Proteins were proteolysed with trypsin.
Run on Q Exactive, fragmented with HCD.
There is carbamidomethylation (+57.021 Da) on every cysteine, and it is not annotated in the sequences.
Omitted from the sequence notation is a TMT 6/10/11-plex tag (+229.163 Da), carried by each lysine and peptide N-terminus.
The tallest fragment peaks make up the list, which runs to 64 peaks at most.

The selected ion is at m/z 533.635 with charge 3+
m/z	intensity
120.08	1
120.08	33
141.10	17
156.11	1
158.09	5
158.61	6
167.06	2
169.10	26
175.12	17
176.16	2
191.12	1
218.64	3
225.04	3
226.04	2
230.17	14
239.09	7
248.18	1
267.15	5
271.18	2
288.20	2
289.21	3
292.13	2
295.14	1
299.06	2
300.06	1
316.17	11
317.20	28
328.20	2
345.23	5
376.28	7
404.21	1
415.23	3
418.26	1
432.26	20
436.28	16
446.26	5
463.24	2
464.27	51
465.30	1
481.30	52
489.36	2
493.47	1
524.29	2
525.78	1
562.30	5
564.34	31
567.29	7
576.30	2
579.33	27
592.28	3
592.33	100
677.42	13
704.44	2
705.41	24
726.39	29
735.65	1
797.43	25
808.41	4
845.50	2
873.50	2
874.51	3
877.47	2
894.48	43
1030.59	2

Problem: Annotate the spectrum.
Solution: 175.12 = y1, 288.20 = y2, 345.23 = y3, 432.26 = y4, 579.33 = y5, 726.39 = y6, 797.43 = y7, 894.48 = y8, 317.20 = b1, 464.27 = b2, 592.33 = b3, 705.41 = b4, 873.50 = b6, 158.09 = y1-NH3, 271.18 = y2-NH3, 328.20 = y3-NH3, 415.23 = y4-NH3, 562.30 = y5-NH3, 446.26 = b2-H2O, 289.21 = a1, 436.28 = a2, 564.34 = a3, 677.42 = a4, 845.50 = a6, 141.10 = internal-PA-CO, 169.10 = internal-PA, 267.15 = internal-FF-CO, 292.13 = internal-FSG, 295.14 = internal-FF, 316.17 = internal-PAF, 463.24 = internal-PAFF, 120.08 = imm. F, 230.17 = intact tag

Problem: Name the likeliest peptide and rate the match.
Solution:
#1 SFQLPAFFSGLR (prob. 99%)

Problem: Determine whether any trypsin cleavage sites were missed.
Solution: Missed cleavages: none.

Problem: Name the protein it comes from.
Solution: Isoform 3 of Formin-1 (FMN1, Q68DA7-3), residues 270 to 281.